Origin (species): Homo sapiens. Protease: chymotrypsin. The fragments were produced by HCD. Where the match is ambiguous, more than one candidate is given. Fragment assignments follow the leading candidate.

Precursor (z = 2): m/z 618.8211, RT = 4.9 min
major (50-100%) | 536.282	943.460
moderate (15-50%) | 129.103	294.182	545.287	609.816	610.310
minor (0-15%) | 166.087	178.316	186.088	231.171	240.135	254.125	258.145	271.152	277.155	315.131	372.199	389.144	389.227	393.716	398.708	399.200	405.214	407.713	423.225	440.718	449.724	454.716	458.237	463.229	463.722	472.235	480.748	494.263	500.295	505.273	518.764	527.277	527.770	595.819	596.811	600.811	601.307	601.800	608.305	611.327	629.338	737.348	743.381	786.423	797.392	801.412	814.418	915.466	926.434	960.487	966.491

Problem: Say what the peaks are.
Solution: y1 +F at 166.087; y2 +K at 294.182; y3 +E at 423.225; y4 +A at 494.263; y5 +N at 608.305; y6 +E at 737.348; y8 +TK at 966.491; b2 +NR at 271.152; b3 +T at 372.199; b4 +K at 500.295; b5 +E at 629.338; b6 +N at 743.381; b7 +A at 814.418; b7(2+) at 407.713; b8 +E at 943.460; b8(2+) at 472.235; b9(2+) +K at 536.282; y2-NH3 at 277.155; y3-H2O at 405.214; b2-NH3 at 254.125; b5-H2O at 611.327; b7-NH3 at 797.392; b7-H2O(2+) at 398.708; b7-NH3(2+) at 399.200; b8-NH3 at 926.434; b8-H2O(2+) at 463.229; b8-NH3(2+) at 463.722; b9-H2O(2+) at 527.277; b9-NH3(2+) at 527.770; a7 at 786.423; a8 at 915.466; parent-H2O(2+) at 609.816; parent-NH3(2+) at 610.310; internal NA at 186.088; internal KE-H2O at 240.135; internal KE at 258.145; internal ENA at 315.131

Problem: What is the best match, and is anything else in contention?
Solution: {"NRTKENAEKF": "near certain, 99%"}

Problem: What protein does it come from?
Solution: Ketimine reductase mu-crystallin (CRYM, Q14894), residues 168 to 177.

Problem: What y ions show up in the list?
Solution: y1, y2, y3, y4, y5, y6 and y8.